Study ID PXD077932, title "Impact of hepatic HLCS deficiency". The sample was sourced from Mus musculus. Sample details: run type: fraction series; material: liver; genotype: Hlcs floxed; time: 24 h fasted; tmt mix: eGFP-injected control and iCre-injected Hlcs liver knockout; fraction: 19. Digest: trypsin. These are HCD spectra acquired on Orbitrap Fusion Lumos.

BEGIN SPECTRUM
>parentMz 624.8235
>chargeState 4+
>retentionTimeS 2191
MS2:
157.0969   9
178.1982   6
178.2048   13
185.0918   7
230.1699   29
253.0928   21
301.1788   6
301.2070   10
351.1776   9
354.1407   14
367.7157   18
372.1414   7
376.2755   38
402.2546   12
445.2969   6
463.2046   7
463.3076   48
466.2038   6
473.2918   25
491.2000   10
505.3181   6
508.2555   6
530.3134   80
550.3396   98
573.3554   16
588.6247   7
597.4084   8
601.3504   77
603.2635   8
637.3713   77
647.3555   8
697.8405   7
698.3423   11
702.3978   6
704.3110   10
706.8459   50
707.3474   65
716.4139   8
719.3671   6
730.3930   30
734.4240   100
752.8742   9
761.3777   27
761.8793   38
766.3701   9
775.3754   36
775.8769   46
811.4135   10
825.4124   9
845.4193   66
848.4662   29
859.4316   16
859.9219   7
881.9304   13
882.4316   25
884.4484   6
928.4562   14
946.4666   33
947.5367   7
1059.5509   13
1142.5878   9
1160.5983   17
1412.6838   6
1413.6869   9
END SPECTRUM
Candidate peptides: {"[TMT6plex]-ATAGAEDTLTHDHVNPSSSK[TMT6plex]": "99%"}
Modifications: a TMT 6/10/11-plex tag on the N-terminus and a TMT 6/10/11-plex tag on K20
Bonds covered: 18 of 19
Source protein: Dual E2 ubiquitin-conjugating enzyme/E3 ubiquitin-protein ligase BIRC6 (Birc6, O88738)
Peak assignments: int(PS-CO) = 157.0969; int(PS) = 185.0918; intact tag = 230.1699; int(HD) = 253.0928; b1 = 301.2070; int(HVN) = 351.1776; int(THD) = 354.1407; y5++ = 367.7157; y1 = 376.2755; b2 = 402.2546; a3 = 445.2969; y2 = 463.3076; int(DHVN) = 466.2038; b3 = 473.2918; int(THDH) = 491.2000; b4 = 530.3134; y3 = 550.3396; a5 = 573.3554; b5 = 601.3504; y4 = 637.3713; b12-H2O++ = 697.8405; b12-H2O++ M+1 = 698.3423; a6 = 702.3978; b12++ = 706.8459; b12++ M+1 = 707.3474; y5-H2O = 716.4139; y11++ = 719.3671; b6 = 730.3930; y5 = 734.4240; b13-H2O++ = 766.3701; b13++ = 775.3754; b13++ M+1 = 775.8769; b7 = 845.4193; y6 = 848.4662; b15++ = 881.9304; b15++ M+1 = 882.4316; b8-H2O = 928.4562; b8 = 946.4666; y7 = 947.5367; b9 = 1059.5509; b10-H2O = 1142.5878; b10 = 1160.5983; b12 = 1412.6838; b12 M+1 = 1413.6869